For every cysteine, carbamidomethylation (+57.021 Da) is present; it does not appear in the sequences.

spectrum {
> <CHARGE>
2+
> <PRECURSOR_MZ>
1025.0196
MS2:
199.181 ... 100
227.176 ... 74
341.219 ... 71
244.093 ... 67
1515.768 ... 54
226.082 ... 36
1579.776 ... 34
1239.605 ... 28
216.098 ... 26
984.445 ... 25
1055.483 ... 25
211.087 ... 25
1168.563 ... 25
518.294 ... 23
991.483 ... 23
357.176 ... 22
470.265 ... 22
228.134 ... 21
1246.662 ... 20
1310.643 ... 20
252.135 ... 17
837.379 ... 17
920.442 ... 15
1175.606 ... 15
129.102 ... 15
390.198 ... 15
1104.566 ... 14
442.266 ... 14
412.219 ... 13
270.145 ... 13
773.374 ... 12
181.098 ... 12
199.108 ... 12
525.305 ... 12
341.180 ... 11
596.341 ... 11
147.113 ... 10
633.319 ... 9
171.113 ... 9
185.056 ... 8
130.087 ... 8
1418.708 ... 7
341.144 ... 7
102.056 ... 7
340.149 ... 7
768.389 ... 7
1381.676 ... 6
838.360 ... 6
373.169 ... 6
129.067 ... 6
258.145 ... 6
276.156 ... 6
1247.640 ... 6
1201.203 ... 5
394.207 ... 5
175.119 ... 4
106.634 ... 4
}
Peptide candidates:
1) IINEPTAAALAFGM[Oxidation]DKNEK, probability 0.99
Formula: C89H145N23O30S
Calculated monoisotopic mass: 2048.0248 Da
Precursor mass error: -0.1 ppm
Explained intensity: 84%
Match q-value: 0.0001
Protein: Chaperone protein DnaK (dnaK, Q0K757)
Organism: Cupriavidus necator
Order not fixed by the main ion series: P5-T6, G13-M14
Assignments:
102.056: immonium E
129.102: y1-H2O
130.087: y1-NH3
147.113: y1
171.113: PT-CO internal
181.098: PT-H2O internal
199.108: PT internal
199.181: a2
216.098: NE-CO internal
226.082: NE-H2O internal
227.176: b2
228.134: IN internal
244.093: NE internal
252.135: PTA-H2O internal
258.145: y2-H2O
270.145: PTA internal
276.156: y2
341.144: NEP internal
341.180: PTAA internal
341.219: b3
357.176: INE internal
373.169: y3-NH3
390.198: y3
412.219: PTAAA internal
442.266: a4
470.265: b4
518.294: y4
525.305: PTAAAL internal
633.319: y5
773.374: y7-CH4SO
837.379: y7
920.442: y8-CH4SO
984.445: y8
991.483: y9-CH4SO
1055.483: y9
1104.566: y10-CH4SO
1168.563: y10
1175.606: y11-CH4SO
1239.605: y11
1310.643: y12
1381.676: y13
1579.776: y15

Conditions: Species of origin: Cupriavidus necator H16. Experimental condition: strain: Re2058/pCB113 (derived from H16); material: promoter pull-down eluate from crude protein extract; medium: mineral salts medium with canola oil and urea; treatment: promoter DNA pull-down. Protease for the digest: trypsin. These spectra were measured on Q Exactive HF. The peak lists were processed by MaxQuant, which moves fragments of known charge to their 1+ m/z.